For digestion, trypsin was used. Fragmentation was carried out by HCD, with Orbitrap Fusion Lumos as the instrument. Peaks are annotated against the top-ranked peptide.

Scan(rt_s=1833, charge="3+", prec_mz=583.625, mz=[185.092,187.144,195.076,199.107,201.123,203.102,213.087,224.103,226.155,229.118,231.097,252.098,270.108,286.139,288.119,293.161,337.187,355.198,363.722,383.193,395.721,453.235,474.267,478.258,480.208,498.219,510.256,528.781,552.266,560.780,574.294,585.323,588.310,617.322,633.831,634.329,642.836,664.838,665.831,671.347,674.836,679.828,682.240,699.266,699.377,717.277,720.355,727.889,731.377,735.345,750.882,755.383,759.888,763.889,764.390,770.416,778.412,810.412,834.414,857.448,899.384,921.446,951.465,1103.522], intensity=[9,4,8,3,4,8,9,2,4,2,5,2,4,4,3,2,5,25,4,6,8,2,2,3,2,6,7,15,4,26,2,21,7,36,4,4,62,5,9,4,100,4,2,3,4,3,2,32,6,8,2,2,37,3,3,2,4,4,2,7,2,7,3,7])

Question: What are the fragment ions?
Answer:
* 634.329 = y5
* 395.721 = y6^2+
* 453.235 = y7^2+
* 510.256 = y8^2+
* 560.780 = y9^2+
* 617.322 = y10^2+
* 674.836 = y11^2+
* 731.377 = y12^2+
* 759.888 = y13^2+
* 810.412 = y14^2+
* 231.097 = b2
* 288.119 = b3
* 363.722 = y6-64^2+
* 478.258 = y8-64^2+
* 1103.522 = y9-17
* 528.781 = y9-64^2+
* 552.266 = y9-17^2+
* 585.323 = y10-64^2+
* 642.836 = y11-64^2+
* 665.831 = y11-18^2+
* 699.377 = y12-64^2+
* 727.889 = y13-64^2+
* 750.882 = y13-18^2+
* 778.412 = y14-64^2+
* 213.087 = b2-18
* 270.108 = b3-18
* 383.193 = b4-18
* 498.219 = b5-18
* 203.102 = a2
* 201.123 = int(ID-28)
* 229.118 = int(ID)
* 286.139 = int(GID)

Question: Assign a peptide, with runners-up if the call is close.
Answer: ETGIDLTNDRM[Oxidation]AIQR
ID confidence: 0.99
Runners-up: none
Apparently also in the isolation window: QHGFC[Carbamidomethyl]SISVM[Oxidation]NEVAR, charge 3, m/z 584.27; its peaks: y4 474.267, y5 588.310, b6 717.277, y6 735.345, y7 834.414, y8 921.446